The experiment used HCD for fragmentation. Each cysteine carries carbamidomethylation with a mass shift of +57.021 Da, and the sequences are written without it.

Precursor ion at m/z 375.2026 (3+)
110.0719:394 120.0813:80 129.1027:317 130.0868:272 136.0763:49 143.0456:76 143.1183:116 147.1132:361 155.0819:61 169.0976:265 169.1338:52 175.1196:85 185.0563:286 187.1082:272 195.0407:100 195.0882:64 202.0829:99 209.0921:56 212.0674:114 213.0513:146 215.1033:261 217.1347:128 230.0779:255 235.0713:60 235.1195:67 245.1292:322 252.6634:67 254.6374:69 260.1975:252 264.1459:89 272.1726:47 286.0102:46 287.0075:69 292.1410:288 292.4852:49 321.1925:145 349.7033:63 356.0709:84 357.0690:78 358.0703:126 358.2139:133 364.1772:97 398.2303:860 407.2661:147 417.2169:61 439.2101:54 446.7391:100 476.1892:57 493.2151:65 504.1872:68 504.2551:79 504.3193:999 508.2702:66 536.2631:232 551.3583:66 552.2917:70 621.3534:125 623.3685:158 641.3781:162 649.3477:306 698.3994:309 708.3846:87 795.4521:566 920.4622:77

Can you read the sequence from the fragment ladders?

Since the precursor at m/z 375.2026 has charge 3+, its neutral mass is 1122.586 Da.

y ladder as read from the C-terminus, with water plus a proton (19.018) as the base:
y1 147.1132: +128.0954 = K
y2 260.1975: +113.0843 = L/I
y3 407.2661: +147.0686 = F
y4 504.3193: +97.0532 = P
y5 641.3781: +137.0588 = H
y6 698.3994: +57.0213 = G
y7 795.4521: +97.0527 = P
The whole peptide (MH+) lies 328.14 above the last y ion, matching an unresolved gap

Combined: [328.14]PGHPFLK. These steps give only the mass of each gap. Mass does not tell L from I, so L stands for either.

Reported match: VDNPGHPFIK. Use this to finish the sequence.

328.14: VDN, 328.138 by calculation
Its calculated mass is 1122.582 Da, and the precursor gives 1122.586.

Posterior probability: 0.99
Fragment matches:
imm H: 110.0719
imm F: 120.0813
y1-H2O: 129.1027
y1-NH3: 130.0868
y1: 147.1132
PG internal: 155.0819
a2: 187.1082
GH internal: 195.0882
DN-CO internal: 202.0829
b2: 215.1033
PF-CO internal: 217.1347
DN internal: 230.0779
HP internal: 235.1195
PF internal: 245.1292
y4^2: 252.6634
y2: 260.1975
PGH internal: 292.1410
y5^2: 321.1925
y6^2: 349.7033
PFI internal: 358.2139
y7^2: 398.2303
y3: 407.2661
GHPF internal: 439.2101
y8-NH3^2: 446.7391
y9-NH3^2: 504.2551
y4: 504.3193
PGHPF internal: 536.2631
y5: 641.3781
PGHPFI internal: 649.3477
y6: 698.3994
y7: 795.4521